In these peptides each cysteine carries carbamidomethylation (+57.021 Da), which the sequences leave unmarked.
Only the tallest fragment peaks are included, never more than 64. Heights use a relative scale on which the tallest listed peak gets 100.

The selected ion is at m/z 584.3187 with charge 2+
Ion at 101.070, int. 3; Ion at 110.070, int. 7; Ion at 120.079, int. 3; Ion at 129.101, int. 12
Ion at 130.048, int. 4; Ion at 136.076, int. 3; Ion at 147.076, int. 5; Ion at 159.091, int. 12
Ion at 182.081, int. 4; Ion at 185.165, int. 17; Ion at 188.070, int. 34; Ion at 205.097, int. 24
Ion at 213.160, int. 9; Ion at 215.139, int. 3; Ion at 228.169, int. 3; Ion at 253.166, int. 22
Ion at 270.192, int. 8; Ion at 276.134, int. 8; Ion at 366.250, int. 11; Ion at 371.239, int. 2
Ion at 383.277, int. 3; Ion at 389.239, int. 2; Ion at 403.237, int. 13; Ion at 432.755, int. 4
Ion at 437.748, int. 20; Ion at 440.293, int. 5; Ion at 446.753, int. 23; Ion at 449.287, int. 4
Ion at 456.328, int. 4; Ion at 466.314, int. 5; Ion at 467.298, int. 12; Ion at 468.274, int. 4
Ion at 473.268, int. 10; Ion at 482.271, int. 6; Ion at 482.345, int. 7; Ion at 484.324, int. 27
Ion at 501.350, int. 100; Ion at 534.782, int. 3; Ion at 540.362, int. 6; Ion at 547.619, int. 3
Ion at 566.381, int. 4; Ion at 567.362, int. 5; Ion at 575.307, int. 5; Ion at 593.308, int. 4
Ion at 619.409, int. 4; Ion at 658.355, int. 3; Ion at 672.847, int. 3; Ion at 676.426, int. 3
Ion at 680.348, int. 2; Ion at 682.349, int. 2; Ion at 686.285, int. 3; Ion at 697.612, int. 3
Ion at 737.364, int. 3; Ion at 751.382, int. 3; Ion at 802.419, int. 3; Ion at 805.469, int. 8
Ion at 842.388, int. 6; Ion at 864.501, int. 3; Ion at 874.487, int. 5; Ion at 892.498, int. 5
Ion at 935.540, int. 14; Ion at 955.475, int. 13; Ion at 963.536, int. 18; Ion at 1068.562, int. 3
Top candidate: VLIRHGESAW - secure
PTMs: none; Chemical formula: C53H82N16O14; Backbone bonds with an ion: 9 of 9; From protein: Phosphoglycerate mutase 1 (PGAM1, P18669); Species: Homo sapiens; Precursor neutral mass: 1166.623 Da; Residues the ladder does not order: none
Peak identities: imm(H) = 110.070; imm(W) = 159.091; a2 = 185.165; y1 = 205.097; b2 = 213.160; y2 = 276.134; int(LIR) = 383.277; b7(2+) = 403.237; b8-H2O(2+) = 437.748; b8(2+) = 446.753; b9-H2O(2+) = 473.268; b9(2+) = 482.271; b4 = 482.345; y9(2+) = 534.782; prec-H2O(2+) = 575.307; b5 = 619.409; b6 = 676.426; y6 = 686.285; b7 = 805.469; y7 = 842.388; a8 = 864.501; b8-H2O = 874.487; b8 = 892.498; a9 = 935.540; y8 = 955.475; b9 = 963.536; y9 = 1068.562

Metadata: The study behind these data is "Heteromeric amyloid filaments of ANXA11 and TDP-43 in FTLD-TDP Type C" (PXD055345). Species of origin: Homo sapiens. The sample: material: prefrontal cortex, sarkosyl-insoluble filament extract; clinical group: FTLD-TDP type C; extract: sarkosyl-insoluble, chymotrypsin digest; fraction: 4. Digestion of the proteins employed chymotrypsin. The fragmentation method was HCD, and the measurements were made on Q Exactive Plus.